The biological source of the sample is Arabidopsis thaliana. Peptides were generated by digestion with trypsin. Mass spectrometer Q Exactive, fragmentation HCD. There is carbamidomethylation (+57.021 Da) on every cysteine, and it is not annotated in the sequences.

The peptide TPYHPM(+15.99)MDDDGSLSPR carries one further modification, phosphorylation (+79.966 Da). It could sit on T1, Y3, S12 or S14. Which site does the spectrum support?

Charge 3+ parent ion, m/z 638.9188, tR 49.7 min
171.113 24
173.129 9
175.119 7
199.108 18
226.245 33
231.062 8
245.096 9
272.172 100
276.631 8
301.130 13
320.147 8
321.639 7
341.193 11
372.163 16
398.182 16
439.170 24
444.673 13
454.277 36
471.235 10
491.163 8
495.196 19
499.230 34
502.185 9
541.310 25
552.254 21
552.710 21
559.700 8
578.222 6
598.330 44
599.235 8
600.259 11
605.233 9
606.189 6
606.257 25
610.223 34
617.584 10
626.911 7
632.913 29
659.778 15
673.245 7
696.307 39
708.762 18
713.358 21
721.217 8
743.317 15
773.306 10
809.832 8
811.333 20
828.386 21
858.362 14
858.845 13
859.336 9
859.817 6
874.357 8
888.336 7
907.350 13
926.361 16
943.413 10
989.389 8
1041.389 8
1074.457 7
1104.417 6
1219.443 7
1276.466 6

The modification lies on S14, hence TPYHPM(+15.99)MDDDGSLS(+79.97)PR. The signal assigned to y4²⁺ at 276.631, y3 at 439.170 and y4 at 552.254 is compatible with S14 and not with S12. Take b4 at 499.230, b10²⁺ at 610.223 and y6 at 696.307: this evidence fits S14 and not Y3. For b4 at 499.230, b10²⁺ at 610.223 and y6 at 696.307, S14 gives a match and placement on T1 gives none.

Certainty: 99%
Annotated peaks: a2 = 171.113, y1 = 175.119, b2 = 199.108, int(DD) = 231.062, int(PM(+15.99)) = 245.096, y2 = 272.172, y4²⁺ = 276.631, int(YH) = 301.130, y5²⁺ = 320.147, y3-H3PO4 = 341.193, b6²⁺ = 372.163, int(PYH) = 398.182, y3 = 439.170, y4-H3PO4 = 454.277, a4 = 471.235, int(PM(+15.99)MD) = 491.163, b8²⁺ = 495.196, b4 = 499.230, y5-H3PO4 = 541.310, y4 = 552.254, b9²⁺ = 552.710, y6-H3PO4 = 598.330, y15³⁺ = 605.233, int(PM(+15.99)MDD) = 606.189, prec-H3PO4³⁺ = 606.257, b10²⁺ = 610.223, prec-CH4SO³⁺ = 617.584, prec-H2O³⁺ = 632.913, y12-H3PO4²⁺ = 659.778, b12-H2O²⁺ = 673.245, y6 = 696.307, y12²⁺ = 708.762, y7-H3PO4 = 713.358, int(PM(+15.99)MDDD) = 721.217, b6 = 743.317, b14-H3PO4²⁺ = 773.306, y14-H3PO4²⁺ = 809.832, y7 = 811.333, y8-H3PO4 = 828.386, y15-H3PO4²⁺ = 858.362, b7 = 874.357, y15²⁺ = 907.350, y8 = 926.361, y9-H3PO4 = 943.413, b8 = 989.389, y9 = 1041.389, y10-H3PO4 = 1074.457, b9 = 1104.417, b10 = 1219.443, b11 = 1276.466